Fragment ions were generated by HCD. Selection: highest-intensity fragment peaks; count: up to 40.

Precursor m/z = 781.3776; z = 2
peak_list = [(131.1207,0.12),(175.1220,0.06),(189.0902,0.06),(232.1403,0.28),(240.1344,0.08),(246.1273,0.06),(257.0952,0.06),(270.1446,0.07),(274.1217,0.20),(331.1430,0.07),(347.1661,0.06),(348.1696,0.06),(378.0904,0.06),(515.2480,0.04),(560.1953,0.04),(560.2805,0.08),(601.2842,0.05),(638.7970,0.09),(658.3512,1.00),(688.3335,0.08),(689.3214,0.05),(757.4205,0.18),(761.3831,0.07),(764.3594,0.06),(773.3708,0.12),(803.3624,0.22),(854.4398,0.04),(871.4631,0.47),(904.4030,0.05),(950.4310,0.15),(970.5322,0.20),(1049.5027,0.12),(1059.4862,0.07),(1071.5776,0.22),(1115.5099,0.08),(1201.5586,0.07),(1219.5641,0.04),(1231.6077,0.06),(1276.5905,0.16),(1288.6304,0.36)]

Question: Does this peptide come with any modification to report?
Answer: Yes, the peptide carries carbamidomethylation on C2 and carbamidomethylation on C4.

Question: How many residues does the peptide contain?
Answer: It has 14 residues.

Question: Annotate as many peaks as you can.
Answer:
* 232.1403 = y2 +GR
* 347.1661 = y3 +D
* 658.3512 = y6 +PTL
* 757.4205 = y7 +V
* 871.4631 = y8 +N
* 970.5322 = y9 +V
* 1071.5776 = y10 +T
* 1231.6077 = y11 +C(cam)
* 1288.6304 = y12 +G
* 274.1217 = b2 +LC(cam)
* 331.1430 = b3 +G
* 904.4030 = b8
* 854.4398 = y8-NH3
* 246.1273 = a2
* 378.0904 = C(cam)GC(cam) internal

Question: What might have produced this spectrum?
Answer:
#1 LC(cam)GC(cam)TVNVPTLDGR	99%

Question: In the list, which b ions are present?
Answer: b2, b3 and b8.

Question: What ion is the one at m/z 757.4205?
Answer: The ion y7 gives the peak at m/z 757.4205; it corresponds to the last 7 residues (VPTLDGR), charge 1+.

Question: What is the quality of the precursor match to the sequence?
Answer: The calculated m/z comes out at 781.3767, for an error of +1.2 ppm.

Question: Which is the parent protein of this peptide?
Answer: DnaJ homolog subfamily B member 1 (DNAJB1, P25685), residues 266 to 279.